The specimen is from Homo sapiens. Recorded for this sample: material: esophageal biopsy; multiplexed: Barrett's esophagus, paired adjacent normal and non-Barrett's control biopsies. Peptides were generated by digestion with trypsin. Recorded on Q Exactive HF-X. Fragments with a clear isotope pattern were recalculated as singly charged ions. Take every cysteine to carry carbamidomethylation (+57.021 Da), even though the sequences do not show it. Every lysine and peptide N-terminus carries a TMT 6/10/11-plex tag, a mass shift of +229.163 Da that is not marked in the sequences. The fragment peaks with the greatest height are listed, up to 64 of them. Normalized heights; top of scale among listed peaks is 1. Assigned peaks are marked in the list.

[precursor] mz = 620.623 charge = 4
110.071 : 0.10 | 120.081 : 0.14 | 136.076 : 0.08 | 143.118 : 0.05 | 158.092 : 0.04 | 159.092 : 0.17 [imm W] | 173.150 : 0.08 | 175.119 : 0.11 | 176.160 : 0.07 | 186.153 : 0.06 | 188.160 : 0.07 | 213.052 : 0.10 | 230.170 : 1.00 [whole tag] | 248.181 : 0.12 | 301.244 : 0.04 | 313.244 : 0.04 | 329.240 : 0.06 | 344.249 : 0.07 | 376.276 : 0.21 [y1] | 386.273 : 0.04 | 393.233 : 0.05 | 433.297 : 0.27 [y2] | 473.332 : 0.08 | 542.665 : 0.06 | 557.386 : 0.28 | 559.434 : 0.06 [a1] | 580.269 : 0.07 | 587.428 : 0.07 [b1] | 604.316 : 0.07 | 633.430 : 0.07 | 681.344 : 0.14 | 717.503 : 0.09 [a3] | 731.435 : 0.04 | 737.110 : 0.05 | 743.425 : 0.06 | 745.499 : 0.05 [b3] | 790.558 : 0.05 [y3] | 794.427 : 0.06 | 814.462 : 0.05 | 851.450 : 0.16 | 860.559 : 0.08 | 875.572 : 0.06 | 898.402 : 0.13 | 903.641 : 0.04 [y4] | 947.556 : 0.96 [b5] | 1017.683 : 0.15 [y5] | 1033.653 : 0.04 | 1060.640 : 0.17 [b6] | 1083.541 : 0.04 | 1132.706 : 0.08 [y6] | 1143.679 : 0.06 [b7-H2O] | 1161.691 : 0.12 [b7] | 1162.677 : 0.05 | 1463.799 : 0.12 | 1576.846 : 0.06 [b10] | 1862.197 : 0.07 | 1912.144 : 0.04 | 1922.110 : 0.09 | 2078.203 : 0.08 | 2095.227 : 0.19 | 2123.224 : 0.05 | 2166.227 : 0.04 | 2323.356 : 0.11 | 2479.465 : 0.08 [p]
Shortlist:
#1 KSASDLTWDNLKGK (0.99)
Modified residues: only the fixed ones
Molecular formula: C100[13C]16H191N23[15N]4O31
Calculated mass: 2478.4617 Da
Backbone bonds with an ion: 11 of 13
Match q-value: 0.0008
Protein match: Serotransferrin (TF, P02787)
Protein positions: 453-466
Organism: Homo sapiens
Observed mass: 2478.463 Da
Residues whose order the peaks leave open: S2-A3, S4-D5